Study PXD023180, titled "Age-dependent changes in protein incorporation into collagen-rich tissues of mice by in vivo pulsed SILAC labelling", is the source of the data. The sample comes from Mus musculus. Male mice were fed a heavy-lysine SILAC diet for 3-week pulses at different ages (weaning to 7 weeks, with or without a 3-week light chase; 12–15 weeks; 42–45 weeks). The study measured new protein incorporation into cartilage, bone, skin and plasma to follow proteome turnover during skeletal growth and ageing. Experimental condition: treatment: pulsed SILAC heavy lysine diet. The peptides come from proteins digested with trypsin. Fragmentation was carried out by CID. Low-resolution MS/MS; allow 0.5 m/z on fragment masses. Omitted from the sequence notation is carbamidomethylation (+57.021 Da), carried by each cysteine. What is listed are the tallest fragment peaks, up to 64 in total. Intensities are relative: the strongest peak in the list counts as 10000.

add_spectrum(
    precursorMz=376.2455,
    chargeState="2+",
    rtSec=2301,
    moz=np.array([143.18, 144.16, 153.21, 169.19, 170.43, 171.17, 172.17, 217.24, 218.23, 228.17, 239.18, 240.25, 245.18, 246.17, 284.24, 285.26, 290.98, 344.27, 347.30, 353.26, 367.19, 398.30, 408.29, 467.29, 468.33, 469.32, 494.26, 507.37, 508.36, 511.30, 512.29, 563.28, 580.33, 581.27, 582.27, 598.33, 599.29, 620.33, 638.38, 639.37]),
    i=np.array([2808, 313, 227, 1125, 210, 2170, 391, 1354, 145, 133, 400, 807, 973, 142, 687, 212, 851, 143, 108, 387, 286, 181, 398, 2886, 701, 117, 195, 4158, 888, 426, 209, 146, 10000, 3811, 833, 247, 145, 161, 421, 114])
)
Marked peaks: 153.21 y1, 408.29 y4, 507.37 y5, 638.38 y6, 245.18 b2, 511.30 b5-NH3, 217.24 a2, 508.36 y5 isotope, 639.37 y6 isotope
Candidate sequences:
- LMVALAK[Label:13C(6)]	0.98
Elemental formula: C28[13C]6H64N8O8S
Calculated monoisotopic mass: 750.4769 Da
Precursor error: -0.6 ppm
Intensity explained: 22%
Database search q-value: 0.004
Organism: Mus musculus
Order not shown by the fragments: A4-A6